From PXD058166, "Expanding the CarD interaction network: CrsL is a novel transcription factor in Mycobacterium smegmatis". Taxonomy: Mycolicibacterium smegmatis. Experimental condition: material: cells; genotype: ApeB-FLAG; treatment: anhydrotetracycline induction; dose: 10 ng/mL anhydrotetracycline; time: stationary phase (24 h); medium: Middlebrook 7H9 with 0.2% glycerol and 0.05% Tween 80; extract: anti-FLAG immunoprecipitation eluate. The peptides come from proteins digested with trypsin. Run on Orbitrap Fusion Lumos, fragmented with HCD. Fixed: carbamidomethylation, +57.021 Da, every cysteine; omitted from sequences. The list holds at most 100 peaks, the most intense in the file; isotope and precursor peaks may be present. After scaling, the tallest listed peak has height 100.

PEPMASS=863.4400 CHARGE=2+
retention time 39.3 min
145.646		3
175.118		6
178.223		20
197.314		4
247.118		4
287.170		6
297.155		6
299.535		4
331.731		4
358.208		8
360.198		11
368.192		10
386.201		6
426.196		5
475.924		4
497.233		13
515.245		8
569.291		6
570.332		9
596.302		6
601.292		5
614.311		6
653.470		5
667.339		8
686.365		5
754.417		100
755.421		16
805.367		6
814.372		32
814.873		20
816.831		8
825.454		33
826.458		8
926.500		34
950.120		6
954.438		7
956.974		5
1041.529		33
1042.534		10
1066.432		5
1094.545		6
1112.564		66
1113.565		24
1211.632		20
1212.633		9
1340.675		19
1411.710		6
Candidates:
- GGSLAEVADTAPSPIGGAR	confident, 99%
Mods: none; Formula: C72H120N22O27; Intensity explained: 75%; Backbone bonds with an ion: 11 of 18; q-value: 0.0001; Organism: Mycolicibacterium smegmatis
Marked peaks:
m/z 175.118: y1
m/z 297.155: b4-H2O
m/z 358.208: a5
m/z 360.198: y4
m/z 368.192: b5-H2O
m/z 386.201: b5
m/z 497.233: b6-H2O
m/z 515.245: b6
m/z 570.332: y6
m/z 596.302: b7-H2O
m/z 614.311: b7
m/z 667.339: b8-H2O
m/z 754.417: y8
m/z 755.421: y8+i
m/z 825.454: y9
m/z 826.458: y9+i
m/z 926.500: y10
m/z 1041.529: y11
m/z 1042.534: y11+i
m/z 1094.545: y12-H2O
m/z 1112.564: y12
m/z 1113.565: y12+i
m/z 1211.632: y13
m/z 1212.633: y13+i
m/z 1340.675: y14
m/z 1411.710: y15